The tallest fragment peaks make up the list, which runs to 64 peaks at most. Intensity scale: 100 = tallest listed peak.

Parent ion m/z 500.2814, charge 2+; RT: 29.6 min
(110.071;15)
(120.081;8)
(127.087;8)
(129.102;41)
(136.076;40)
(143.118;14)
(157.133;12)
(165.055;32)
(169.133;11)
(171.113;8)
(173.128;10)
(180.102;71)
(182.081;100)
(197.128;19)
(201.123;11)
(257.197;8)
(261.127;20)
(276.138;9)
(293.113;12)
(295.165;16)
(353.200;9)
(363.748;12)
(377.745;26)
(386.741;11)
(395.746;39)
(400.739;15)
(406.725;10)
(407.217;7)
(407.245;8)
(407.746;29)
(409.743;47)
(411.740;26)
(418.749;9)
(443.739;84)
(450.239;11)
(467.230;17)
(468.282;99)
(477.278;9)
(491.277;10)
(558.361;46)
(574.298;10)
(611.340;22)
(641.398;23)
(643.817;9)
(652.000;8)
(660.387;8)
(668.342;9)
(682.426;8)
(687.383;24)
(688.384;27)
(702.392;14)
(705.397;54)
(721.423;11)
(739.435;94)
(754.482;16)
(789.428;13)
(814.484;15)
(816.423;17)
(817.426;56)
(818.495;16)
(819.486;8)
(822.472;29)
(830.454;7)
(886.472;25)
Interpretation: IM[+15.9949]KKTSLY - about even, 50% or IM[+15.9949]KKTSIY - about even, 50%
I/L variants: identical fragment masses.
Assigned peaks, taking the likeliest candidate:
(110.071;15) "n/a"
(120.081;8) "n/a"
(127.087;8) "n/a"
(129.102;41) "n/a"
(136.076;40) "Imm-Y"
(143.118;14) "n/a"
(157.133;12) "n/a"
(165.055;32) "n/a"
(169.133;11) "n/a"
(171.113;8) "n/a"
(173.128;10) "n/a"
(180.102;71) "n/a"
(182.081;100) "y1"
(197.128;19) "b2-CH4SO"
(201.123;11) "n/a"
(257.197;8) "n/a"
(261.127;20) "b2"
(276.138;9) "n/a"
(293.113;12) "n/a"
(295.165;16) "y2"
(353.200;9) "b6++"
(363.748;12) "n/a"
(377.745;26) "n/a"
(386.741;11) "n/a"
(395.746;39) "n/a"
(400.739;15) "b7-H2O++"
(406.725;10) "n/a"
(407.217;7) "n/a"
(407.245;8) "n/a"
(407.746;29) "n/a"
(409.743;47) "b7++"
(411.740;26) "y7-CH4SO++"
(418.749;9) "n/a"
(443.739;84) "y7++"
(450.239;11) "n/a"
(467.230;17) "n/a"
(468.282;99) "p-CH4SO++"
(477.278;9) "n/a"
(491.277;10) "p-H2O++"
(558.361;46) "n/a"
(574.298;10) "n/a"
(611.340;22) "y5"
(641.398;23) "b6-CH4SO"
(643.817;9) "n/a"
(652.000;8) "n/a"
(660.387;8) "n/a"
(668.342;9) "n/a"
(682.426;8) "n/a"
(687.383;24) "b6-H2O"
(688.384;27) "n/a"
(702.392;14) "n/a"
(705.397;54) "b6"
(721.423;11) "y6-H2O"
(739.435;94) "y6"
(754.482;16) "b7-CH4SO"
(789.428;13) "n/a"
(814.484;15) "n/a"
(816.423;17) "n/a"
(817.426;56) "n/a"
(818.495;16) "n/a"
(819.486;8) "n/a"
(822.472;29) "y7-CH4SO"
(830.454;7) "n/a"
(886.472;25) "y7"
Likely co-fragmented peptide: AVQKAIAHY [z=2] - 171.113 [b2]; 574.298 [y5]; 682.426 [b7]; 702.392 [y6]; 819.486 [b8]; 830.454 [y7]

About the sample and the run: Origin (species): Homo sapiens. Sample details: extract: HLA-I bound peptides (immunoprecipitation). Enzyme: none (no digestion step). Mass spectrometer: Orbitrap Fusion Lumos. Fragmentation method: HCD.